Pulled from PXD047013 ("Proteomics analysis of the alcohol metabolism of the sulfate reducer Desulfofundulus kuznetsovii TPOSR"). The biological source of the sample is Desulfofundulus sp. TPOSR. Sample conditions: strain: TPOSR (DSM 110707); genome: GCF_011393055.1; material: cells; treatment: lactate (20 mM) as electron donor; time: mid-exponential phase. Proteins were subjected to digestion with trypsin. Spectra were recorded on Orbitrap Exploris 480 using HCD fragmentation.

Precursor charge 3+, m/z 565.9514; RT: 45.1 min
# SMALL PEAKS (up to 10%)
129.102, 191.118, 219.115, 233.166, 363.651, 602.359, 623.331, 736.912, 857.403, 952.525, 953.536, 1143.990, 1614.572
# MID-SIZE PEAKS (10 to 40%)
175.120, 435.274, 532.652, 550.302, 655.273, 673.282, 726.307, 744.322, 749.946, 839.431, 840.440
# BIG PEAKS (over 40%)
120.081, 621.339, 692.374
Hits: {"AGTGGEEAALFAADLFR": "secure, 99%"}
PTMs: none; Monoisotopic mass: 1694.8264 Da; Mass error: +3.5 ppm; Intensity explained: 66%; Bond coverage: 8 of 16; Protein: Peptide chain release factor 1 (prfA, A0A1M6HLM1); Protein positions: 116-132; Order not fixed by the main ion series: A1-A8, L15-F16
Peak identities: 175.120 y1, 435.274 y3, 550.302 y4, 621.339 y5, 692.374 y6, 952.525 y8, 673.282 b8, 744.322 b9, 857.403 b10, 655.273 b8-H2O, 726.307 b9-H2O, 191.118 internal FA-CO, 219.115 internal FA, 120.081 imm F